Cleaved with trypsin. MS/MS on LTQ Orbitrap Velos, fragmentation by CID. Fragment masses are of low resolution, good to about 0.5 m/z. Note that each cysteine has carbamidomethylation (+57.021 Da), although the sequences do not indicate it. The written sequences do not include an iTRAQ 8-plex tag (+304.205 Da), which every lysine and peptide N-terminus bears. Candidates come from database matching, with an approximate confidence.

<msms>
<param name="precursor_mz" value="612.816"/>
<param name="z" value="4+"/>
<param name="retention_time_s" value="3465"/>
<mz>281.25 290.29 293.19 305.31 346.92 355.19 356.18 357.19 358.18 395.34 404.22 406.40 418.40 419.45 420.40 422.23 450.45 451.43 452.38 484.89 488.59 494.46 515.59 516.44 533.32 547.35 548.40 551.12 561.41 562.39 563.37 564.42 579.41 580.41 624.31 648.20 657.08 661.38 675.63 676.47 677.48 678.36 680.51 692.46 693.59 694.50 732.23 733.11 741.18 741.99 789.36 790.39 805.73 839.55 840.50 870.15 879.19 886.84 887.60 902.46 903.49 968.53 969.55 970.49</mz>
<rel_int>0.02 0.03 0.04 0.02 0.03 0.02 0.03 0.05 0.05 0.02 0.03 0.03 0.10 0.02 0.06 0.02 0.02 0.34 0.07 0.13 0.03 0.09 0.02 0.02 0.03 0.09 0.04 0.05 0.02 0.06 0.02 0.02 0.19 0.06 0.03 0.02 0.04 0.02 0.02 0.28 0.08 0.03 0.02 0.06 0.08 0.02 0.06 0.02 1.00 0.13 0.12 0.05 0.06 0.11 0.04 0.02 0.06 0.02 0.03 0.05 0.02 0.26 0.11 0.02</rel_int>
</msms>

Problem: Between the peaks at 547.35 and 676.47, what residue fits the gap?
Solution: Here the gap is 129.12, a match for glutamate (E) with its residue mass of 129.04.

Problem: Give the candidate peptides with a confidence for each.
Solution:
  IEEYEPAQSM(+15.99)EELQK	near certain, 99%

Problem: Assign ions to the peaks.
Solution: y2++ 290.29, b1+ 418.40, b1+ iso1 419.45, y1+ 451.43, y1+ iso1 452.38, b5++ 484.89, b2+ 547.35, b2+ iso1 548.40, y2-H2O+ 561.41, y2-NH3+ 562.39, y2-NH3+ iso1 563.37, y2+ 579.41, y2+ iso1 580.41, y8++ 657.08, b3+ 676.47, b3+ iso1 677.48, y10++ 741.18, b4+ 839.55, b4+ iso1 840.50, b5+ 968.53, b5+ iso1 969.55

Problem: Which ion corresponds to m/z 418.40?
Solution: The peak at m/z 418.40 belongs to b1+, i.e. the first residue (I), charge 1+.

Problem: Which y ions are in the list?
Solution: y1, y2, y8 and y10.

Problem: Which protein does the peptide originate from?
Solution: hyaluronoglucosaminidase (Cemip2, A0A0G2JZA7, Rattus norvegicus), residues 1098 to 1112.